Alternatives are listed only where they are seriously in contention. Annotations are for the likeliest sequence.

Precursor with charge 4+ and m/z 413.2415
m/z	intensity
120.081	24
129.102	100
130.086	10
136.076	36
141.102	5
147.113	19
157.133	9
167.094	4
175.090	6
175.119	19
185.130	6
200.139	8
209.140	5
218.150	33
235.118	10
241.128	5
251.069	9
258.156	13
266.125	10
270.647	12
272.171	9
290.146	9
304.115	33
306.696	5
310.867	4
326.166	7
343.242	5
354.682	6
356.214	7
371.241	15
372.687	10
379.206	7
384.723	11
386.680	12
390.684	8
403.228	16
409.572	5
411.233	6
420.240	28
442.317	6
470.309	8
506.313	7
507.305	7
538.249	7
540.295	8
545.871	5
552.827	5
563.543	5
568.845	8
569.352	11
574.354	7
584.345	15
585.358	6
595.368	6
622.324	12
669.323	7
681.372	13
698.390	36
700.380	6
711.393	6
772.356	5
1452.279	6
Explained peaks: 147.11 y1, 218.15 y2, 167.09 y3++, 574.35 y5, 356.21 y6++, 384.72 y7++, 420.24 y8++, 258.16 b2, 371.24 b3, 470.31 b4, 584.35 b5, 698.39 b6, 129.10 y1-H2O, 130.09 y1-NH3, 200.14 y2-H2O, 411.23 y8-H2O++, 241.13 b2-NH3, 681.37 b6-NH3, 343.24 a3, 442.32 a4, 266.13 AGH internal, 379.21 IAGH internal
ID: TRLVNNIAGHLKDAK (99%)
Modifications: none; Cleavages seen: 12 of 14; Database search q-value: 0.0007

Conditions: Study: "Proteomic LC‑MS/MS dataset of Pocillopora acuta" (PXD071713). In terms of species, the sample is from Pocillopora acuta. Conditions of this sample: material: whole larvae (pool of 10); time: planula larva. Digestion protease: trypsin. Precursors were fragmented using HCD; instrument: Q Exactive HF.